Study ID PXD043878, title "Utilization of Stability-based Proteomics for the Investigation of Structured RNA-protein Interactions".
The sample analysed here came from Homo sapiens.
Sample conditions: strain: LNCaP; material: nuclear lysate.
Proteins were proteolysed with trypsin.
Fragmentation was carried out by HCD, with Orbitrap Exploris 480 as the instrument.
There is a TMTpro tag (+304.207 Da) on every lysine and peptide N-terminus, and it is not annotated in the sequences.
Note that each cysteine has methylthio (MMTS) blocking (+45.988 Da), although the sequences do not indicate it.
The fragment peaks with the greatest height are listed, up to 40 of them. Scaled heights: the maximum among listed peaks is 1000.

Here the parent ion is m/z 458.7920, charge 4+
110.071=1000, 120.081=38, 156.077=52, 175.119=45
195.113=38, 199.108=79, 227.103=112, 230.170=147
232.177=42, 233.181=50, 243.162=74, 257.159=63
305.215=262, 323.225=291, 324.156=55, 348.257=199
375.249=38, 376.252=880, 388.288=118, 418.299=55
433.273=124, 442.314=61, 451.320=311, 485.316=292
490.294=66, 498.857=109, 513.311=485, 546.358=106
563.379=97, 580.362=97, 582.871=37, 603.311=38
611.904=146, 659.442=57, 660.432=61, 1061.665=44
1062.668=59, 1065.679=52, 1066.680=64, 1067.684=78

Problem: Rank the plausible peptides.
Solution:
* AHPPELKK	very high, 99%

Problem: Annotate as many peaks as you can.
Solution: imm H = 110.071; internal-PP = 195.113; internal-PE-CO = 199.108; internal-PE = 227.103; b2++ = 257.159; intact tag = 305.215; internal-PPE = 324.156; a1 = 348.257; b1 = 376.252; y2++ = 442.314; y1 = 451.320; a2 = 485.316; y3++ = 498.857; b2 = 513.311; y4++ = 563.379; y5++ = 611.904; y6++ = 660.432

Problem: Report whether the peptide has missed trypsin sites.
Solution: Count: 1. Location: after K7.

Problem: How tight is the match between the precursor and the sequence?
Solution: The deviation from the calculated m/z of 458.7948 is -6.1 ppm.

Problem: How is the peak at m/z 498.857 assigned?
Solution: The m/z 498.857 peak is y3++, meaning the last 3 residues (LKK), charge 2+.

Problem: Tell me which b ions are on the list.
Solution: b1 and b2.